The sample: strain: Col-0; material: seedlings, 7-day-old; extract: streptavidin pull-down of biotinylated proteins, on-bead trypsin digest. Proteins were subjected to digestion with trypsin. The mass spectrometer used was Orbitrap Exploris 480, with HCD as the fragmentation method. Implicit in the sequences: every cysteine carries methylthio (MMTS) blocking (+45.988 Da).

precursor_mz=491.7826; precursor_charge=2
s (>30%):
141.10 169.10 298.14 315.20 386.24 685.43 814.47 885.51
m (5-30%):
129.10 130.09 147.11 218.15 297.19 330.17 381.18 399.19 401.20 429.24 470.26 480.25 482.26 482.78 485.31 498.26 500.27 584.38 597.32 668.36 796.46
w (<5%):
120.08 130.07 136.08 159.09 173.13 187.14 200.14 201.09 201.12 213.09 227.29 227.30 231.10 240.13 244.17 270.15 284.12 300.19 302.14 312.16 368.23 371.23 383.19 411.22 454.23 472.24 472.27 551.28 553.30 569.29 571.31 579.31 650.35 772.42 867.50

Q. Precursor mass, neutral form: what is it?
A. M = (m/z − 1.00728) × 2 = 981.551 Da.

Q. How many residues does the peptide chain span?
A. Length: 10 residues.

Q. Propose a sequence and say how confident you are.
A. PAETVVAPAK
Estimated probability: 99%

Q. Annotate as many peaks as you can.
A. y1 147.11, y2 218.15, y3 315.20, y4 386.24, y5 485.31, y6 584.38, y7 685.43, y8 814.47, y9 885.51, b2 169.10, b3 298.14, b4 399.19, b5 498.26, b6 597.32, b7 668.36, y1-H2O 129.10, y1-NH3 130.09, y2-H2O 200.14, y2-NH3 201.12, y3-H2O 297.19, y4-H2O 368.23, y8-H2O 796.46, y9-H2O 867.50, b4-H2O 381.18, b5-H2O 480.25, b6-H2O 579.31, b7-H2O 650.35, a2 141.10, a3 270.15, a5 470.26, precursor-H2O 2+ 482.78, int(AE) 201.09, int(ET-H2O) 213.09, int(ET) 231.10, int(APA) 240.13, int(AET-H2O) 284.12, int(TVV) 300.19, int(AET) 302.14, int(ETV-H2O) 312.16, int(ETV) 330.17, int(TVVA) 371.23, int(AETV) 401.20, int(ETVV) 429.24

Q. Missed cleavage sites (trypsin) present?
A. Missed sites: 0.

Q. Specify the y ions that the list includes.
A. y1, y2, y3, y4, y5, y6, y7, y8 and y9.

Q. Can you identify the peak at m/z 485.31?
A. The peak at m/z 485.31 is assigned to y5, which represents the last 5 residues (VAPAK), charge 1+.